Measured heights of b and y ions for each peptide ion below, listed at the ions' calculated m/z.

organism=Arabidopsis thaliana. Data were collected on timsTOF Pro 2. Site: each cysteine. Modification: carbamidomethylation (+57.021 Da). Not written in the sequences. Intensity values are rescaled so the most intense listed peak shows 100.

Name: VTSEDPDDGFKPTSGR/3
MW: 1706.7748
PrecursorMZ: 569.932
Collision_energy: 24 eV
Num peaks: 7
425.233 15 y8^2
482.746 42 y9^2
517.273 37 y5
588.786 59 y11^2
646.299 43 y12^2
754.337 100 y14^2
964.485 36 y9

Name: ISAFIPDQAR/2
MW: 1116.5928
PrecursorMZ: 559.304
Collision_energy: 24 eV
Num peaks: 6
532.313 100 b5
586.294 96 y5
699.378 28 y6
846.447 68 y7
917.484 88 y8
1004.516 36 y9

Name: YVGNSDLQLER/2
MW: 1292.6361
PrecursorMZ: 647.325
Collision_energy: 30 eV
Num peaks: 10
320.160 29 b3
417.246 62 y3
434.203 60 b4
545.304 57 y4
773.415 38 y6
860.447 50 y7
877.405 39 b8
974.490 33 y8
1031.512 100 y9
1130.580 28 y10

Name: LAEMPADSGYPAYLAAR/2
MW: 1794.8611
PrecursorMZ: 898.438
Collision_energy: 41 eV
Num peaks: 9
246.156 35 y2
430.277 48 y4
445.212 100 b4
664.378 40 y6
761.430 60 y7
1068.547 45 y10
1183.574 60 y11
1351.664 56 y13
1482.705 34 y14

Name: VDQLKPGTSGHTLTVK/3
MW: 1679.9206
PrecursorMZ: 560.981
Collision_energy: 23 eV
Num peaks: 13
456.245 36 b4
492.261 50 b10^2
549.301 66 y11^2
560.791 26 b11^2
561.361 32 y5
613.349 66 y12^2
669.891 57 y13^2
681.393 46 b6
698.420 39 y6
733.920 83 y14^2
791.433 100 y15^2
842.473 66 y8
1097.595 46 y11

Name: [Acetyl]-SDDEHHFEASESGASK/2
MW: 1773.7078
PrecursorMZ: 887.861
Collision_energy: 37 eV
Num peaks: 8
449.235 44 y5
626.205 59 b5
665.310 100 y7
736.347 52 y8
763.264 76 b6
865.390 58 y9
910.333 52 b7
1110.412 29 b9

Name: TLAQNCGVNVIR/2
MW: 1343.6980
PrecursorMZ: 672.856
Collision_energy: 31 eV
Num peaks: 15
286.176 75 b3
288.203 31 y2
387.271 53 y3
414.235 78 b4
501.314 30 y4
528.278 60 b5
600.383 49 y5
657.404 100 y6
688.308 20 b6
817.435 47 y7
844.398 22 b8
931.478 50 y8
1057.510 25 b10
1059.536 52 y9
1130.573 52 y10

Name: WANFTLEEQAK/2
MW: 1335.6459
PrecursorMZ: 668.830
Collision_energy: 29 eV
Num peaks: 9
372.167 21 b3
604.294 100 y5
620.283 69 b5
818.425 44 y7
862.409 54 b7
965.494 44 y8
1079.537 25 y9
1119.510 56 b9
1150.574 63 y10

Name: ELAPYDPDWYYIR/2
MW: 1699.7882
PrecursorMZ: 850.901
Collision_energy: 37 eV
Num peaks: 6
614.330 100 y4
800.409 66 y5
1012.489 17 y7
1087.473 69 b9
1127.516 73 y8
1387.632 62 y10